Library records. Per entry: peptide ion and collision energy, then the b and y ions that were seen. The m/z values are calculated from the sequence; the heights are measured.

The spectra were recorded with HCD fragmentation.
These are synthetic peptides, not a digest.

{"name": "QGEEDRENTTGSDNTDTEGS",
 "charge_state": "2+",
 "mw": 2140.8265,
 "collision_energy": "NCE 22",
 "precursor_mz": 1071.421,
 "mz_values": [292.114,315.130,393.162,508.189,559.199,609.236,723.279,792.324,817.830,838.306,844.343,875.343,925.338,925.867,958.386,978.880,982.360,990.388,1007.391,1018.899,1059.434,1083.407,1160.481,1184.455,1217.503,1298.498,1304.535,1419.562,1533.605],
 "intensity_values": [10,3,28,16,11,13,19,3,3,13,8,18,13,34,11,6,60,100,4,42,22,36,28,17,10,8,7,8,2],
 "ion": ["y3","b3","y4","y5","b5","y6","y7","y15(2+)","b15(2+)","y8","b7","b16(2+)","y9","b17(2+)","b8","y18(2+)","y10","b18(2+)","y19(2+)","b19(2+)","b9","y11","b10","y12","b11","y13","b12","b13","b14"]}

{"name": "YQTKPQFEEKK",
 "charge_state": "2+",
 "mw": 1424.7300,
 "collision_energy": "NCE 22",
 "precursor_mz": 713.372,
 "mz_values": [147.113,275.208,292.129,393.177,404.250,567.811,631.841,640.320,680.361,905.473,1022.494,1033.568,1134.615,1151.537,1279.632],
 "intensity_values": [22,39,61,15,17,26,19,25,7,100,18,16,51,36,29],
 "ion": ["y1","y2","b2","b3","y3","y9(2+)","y10(2+)","b10(2+)","y5","y7","b8","y8","y9","b9","b10"]}

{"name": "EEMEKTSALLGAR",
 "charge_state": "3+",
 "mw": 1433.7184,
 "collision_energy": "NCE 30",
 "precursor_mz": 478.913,
 "mz_values": [175.119,208.634,246.156,259.092,265.176,303.178,390.133,416.262,458.782,519.176,523.304,529.346,588.824,600.383,647.271,653.345,687.415,788.462,835.350,906.387,916.557,1019.471,1045.600],
 "intensity_values": [20,10,5,6,3,100,1,98,8,1,2,28,11,9,1,4,11,14,2,4,3,2,1],
 "ion": ["y1","y4(2+)","y2","b2","y5(2+)","y3","b3","y4","y9(2+)","b4","y10(2+)","y5","y11(2+)","y6","b5","y12(2+)","y7","y8","b7","b8","y9","b9","y10"]}

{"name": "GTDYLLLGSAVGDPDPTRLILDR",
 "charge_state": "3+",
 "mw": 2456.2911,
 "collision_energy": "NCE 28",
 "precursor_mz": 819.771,
 "mz_values": [175.119,274.103,437.167,492.303,550.251,598.343,655.857,663.335,684.367,733.902,769.420,776.419,812.936,833.440,841.447,897.989,954.531,1011.073],
 "intensity_values": [16,7,6,20,9,58,5,15,13,12,10,10,21,3,100,47,37,6],
 "ion": ["y1","b3","b4","y8(2+)","b5","y10(2+)","y11(2+)","b6","y12(2+)","y13(2+)","y14(2+)","b7","y15(2+)","b8","y16(2+)","y17(2+)","y18(2+)","y19(2+)"]}

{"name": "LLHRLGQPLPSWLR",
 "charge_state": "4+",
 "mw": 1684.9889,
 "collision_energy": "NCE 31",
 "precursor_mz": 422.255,
 "mz_values": [175.119,227.175,288.203,329.687,345.724,364.234,409.753,458.280,474.282,514.822,561.314,633.419,658.367,690.441,818.500],
 "intensity_values": [14,11,17,6,2,2,100,13,12,3,16,4,63,5,16],
 "ion": ["y1","b2","y2","y5(2+)","b6(2+)","b3","b7(2+)","b8(2+)","y3","b9(2+)","y4","b5","y5","b6","b7"]}

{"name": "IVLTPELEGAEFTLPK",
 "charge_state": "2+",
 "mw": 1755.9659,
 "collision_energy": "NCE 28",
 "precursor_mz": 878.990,
 "mz_values": [147.113,213.160,244.166,326.244,357.250,427.292,458.297,605.366,653.387,665.848,716.372,734.408,805.445,862.467,991.509,1104.594,1233.636,1330.689,1431.737,1544.821],
 "intensity_values": [3,75,24,39,4,37,4,4,2,64,16,5,3,16,15,10,4,100,16,10],
 "ion": ["y1","b2","y2","b3","y3","b4","y4","y5","b6","y12(2+)","y13(2+)","y6","y7","y8","y9","y10","y11","y12","y13","y14"]}

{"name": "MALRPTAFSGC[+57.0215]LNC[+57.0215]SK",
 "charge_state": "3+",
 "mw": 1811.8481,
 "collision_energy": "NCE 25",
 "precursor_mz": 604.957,
 "mz_values": [147.113,203.085,234.145,371.207,391.170,394.175,419.681,444.742,463.197,472.270,488.258,508.218,516.768,536.731,596.784,621.302,670.370,671.300,710.347,741.408,749.350,781.333,805.893,838.355,841.411,888.476,925.387,975.508,1032.530,1072.455,1192.560],
 "intensity_values": [12,23,11,23,27,18,16,39,33,11,41,58,10,20,13,68,6,4,3,100,8,49,87,97,82,69,89,22,21,9,11],
 "ion": ["y1","b2","y2","b7(2+)","y6(2+)","y3","y7(2+)","b8(2+)","y8(2+)","b4","b9(2+)","y4","b10(2+)","y9(2+)","b11(2+)","y5","b6","y12(2+)","b13(2+)","b7","y13(2+)","y6","y14(2+)","y7","y15(2+)","b8","y8","b9","b10","y9","b11"]}

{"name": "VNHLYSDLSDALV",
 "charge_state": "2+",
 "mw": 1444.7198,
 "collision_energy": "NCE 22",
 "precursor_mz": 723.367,
 "mz_values": [118.086,231.170,302.207,464.262,471.738,504.266,515.254,572.767,608.286,627.325,664.828,819.409,829.384,942.468,1029.500,1144.527,1215.564,1328.648],
 "intensity_values": [1,23,2,2,2,2,2,40,100,5,40,1,2,6,3,8,54,3],
 "ion": ["y1","y2","y3","b4","b8(2+)","y5","b9(2+)","b10(2+)","b11(2+)","b5","b12(2+)","y8","b7","b8","b9","b10","b11","b12"]}

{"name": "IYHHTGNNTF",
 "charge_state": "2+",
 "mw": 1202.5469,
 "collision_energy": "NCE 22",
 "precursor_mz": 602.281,
 "mz_values": [166.086,267.134,277.155,414.214,464.207,469.217,519.741,545.739,551.273,652.320,709.342,790.348,823.385,927.407,937.427,1038.475,1090.470],
 "intensity_values": [5,12,6,4,7,29,100,13,3,5,3,4,7,17,17,4,4],
 "ion": ["y1","y2","b2","b3","y8(2+)","b8(2+)","b9(2+)","y9(2+)","b4","b5","b6","y7","b7","y8","b8","b9","y9"]}

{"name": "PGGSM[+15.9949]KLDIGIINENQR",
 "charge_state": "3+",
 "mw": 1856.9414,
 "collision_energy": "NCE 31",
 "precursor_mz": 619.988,
 "mz_values": [155.081,175.119,212.103,299.135,303.178,330.657,344.178,387.199,401.692,417.220,446.170,458.234,486.745,543.287,546.263,574.265,599.829,660.306,721.371,773.390,802.376,852.441,880.952,886.474,915.460,943.496,972.482,1056.580,1085.566,1171.607],
 "intensity_values": [15,16,5,7,5,3,9,10,24,14,4,12,18,20,20,10,3,100,8,77,16,9,15,15,7,35,25,7,15,8],
 "ion": ["b2","y1","b3","b4","y2","y5(2+)","b7(2+)","y6(2+)","b8(2+)","y3","b5","b9(2+)","b10(2+)","b11(2+)","y4","b6","b12(2+)","y5","b14(2+)","y6","b8","y15(2+)","y16(2+)","y7","b9","y8","b10","y9","b11","y10"]}

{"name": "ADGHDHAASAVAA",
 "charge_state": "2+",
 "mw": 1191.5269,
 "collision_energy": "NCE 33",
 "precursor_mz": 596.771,
 "mz_values": [161.092,187.071,260.160,352.641,381.152,388.160,431.676,467.194,496.179,516.728,552.247,633.238,704.275,775.312,862.344,933.381,1032.449,1103.486],
 "intensity_values": [40,1,4,9,2,28,66,100,2,33,9,8,11,13,10,51,31,2],
 "ion": ["y2","b2","y3","b7(2+)","b4","b8(2+)","b9(2+)","b10(2+)","b5","b11(2+)","b12(2+)","b6","b7","b8","b9","b10","b11","b12"]}

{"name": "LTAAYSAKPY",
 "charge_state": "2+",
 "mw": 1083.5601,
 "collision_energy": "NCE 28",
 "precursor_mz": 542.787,
 "mz_values": [182.081,215.139,279.134,286.176,357.213,364.684,400.203,407.229,435.721,452.250,478.266,486.245,520.277,565.298,607.309,678.346,728.361,799.398,806.441,870.436,971.483],
 "intensity_values": [5,84,97,22,28,18,2,25,3,1,19,4,7,75,4,14,92,57,5,100,28],
 "ion": ["y1","b2","y2","b3","b4","y6(2+)","y7(2+)","y3","y8(2+)","b9(2+)","y4","y9(2+)","b5","y5","b6","b7","y6","y7","b8","y8","y9"]}

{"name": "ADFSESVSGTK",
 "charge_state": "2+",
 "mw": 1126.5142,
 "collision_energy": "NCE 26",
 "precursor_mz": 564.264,
 "mz_values": [147.113,187.071,248.160,305.182,334.140,354.182,392.214,397.698,421.172,471.232,491.282,528.746,550.214,578.314,637.246,707.357,736.315,794.389,823.347,941.457,981.416,1056.484],
 "intensity_values": [5,48,3,13,24,1,28,2,11,89,14,4,4,57,2,61,1,100,1,46,1,7],
 "ion": ["y1","b2","y2","y3","b3","y7(2+)","y4","y8(2+)","b4","y9(2+)","y5","y10(2+)","b5","y6","b6","y7","b7","y8","b8","y9","b10","y10"]}

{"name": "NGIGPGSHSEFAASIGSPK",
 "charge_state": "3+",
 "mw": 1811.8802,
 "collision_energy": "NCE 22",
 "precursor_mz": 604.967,
 "mz_values": [172.072,244.166,285.156,330.190,331.198,342.177,388.219,468.712,501.303,588.335,613.283,659.372,730.409,736.362,764.873,821.415,849.926,877.478],
 "intensity_values": [8,1,18,1,1,3,2,1,1,3,1,3,1,19,100,8,3,2],
 "ion": ["b2","y2","b3","y7(2+)","y3","b4","y4","b10(2+)","y5","y6","b13(2+)","y7","y8","y15(2+)","y16(2+)","y17(2+)","y18(2+)","y9"]}